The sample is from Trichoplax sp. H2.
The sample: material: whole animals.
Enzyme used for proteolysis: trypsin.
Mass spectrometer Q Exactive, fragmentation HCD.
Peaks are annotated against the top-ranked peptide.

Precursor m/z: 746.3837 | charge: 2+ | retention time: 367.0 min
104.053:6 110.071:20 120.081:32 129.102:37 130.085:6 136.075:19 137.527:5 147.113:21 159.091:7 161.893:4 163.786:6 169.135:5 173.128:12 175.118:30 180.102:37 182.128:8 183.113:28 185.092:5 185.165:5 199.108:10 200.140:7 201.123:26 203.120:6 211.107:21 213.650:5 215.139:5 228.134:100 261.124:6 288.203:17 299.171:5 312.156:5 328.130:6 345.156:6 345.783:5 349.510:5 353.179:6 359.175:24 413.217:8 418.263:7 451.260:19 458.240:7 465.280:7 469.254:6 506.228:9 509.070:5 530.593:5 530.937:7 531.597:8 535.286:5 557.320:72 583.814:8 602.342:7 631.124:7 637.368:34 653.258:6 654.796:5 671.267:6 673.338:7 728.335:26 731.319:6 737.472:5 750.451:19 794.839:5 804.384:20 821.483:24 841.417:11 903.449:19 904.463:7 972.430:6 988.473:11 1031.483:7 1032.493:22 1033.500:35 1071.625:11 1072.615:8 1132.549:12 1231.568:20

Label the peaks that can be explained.
175.12 (y1 +R) | 288.20 (y2 +L) | 451.26 (y3 +Y) | 637.37 (y5 +SV) | 750.45 (y6 +L) | 821.48 (y7 +A) | 535.29 (y9++ +TM(ox)) | 583.81 (y10++ +P) | 211.11 (b2 +(pyro)-QV) | 671.27 (b6) | 506.23 (b5-H2O) | 653.26 (b6-H2O) | 183.11 (a2) | 312.16 (internal VDP) | 104.05 (immonium M) | 136.08 (immonium Y)

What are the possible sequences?
(pyro)-QVDPTM(ox)ALSVYLR
Estimated confidence: 0.90
Also possible: nothing close

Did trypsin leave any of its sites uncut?
No missed cleavages.

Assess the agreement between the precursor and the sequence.
Using the theoretical m/z of 746.3792, one obtains an error of +6.0 ppm.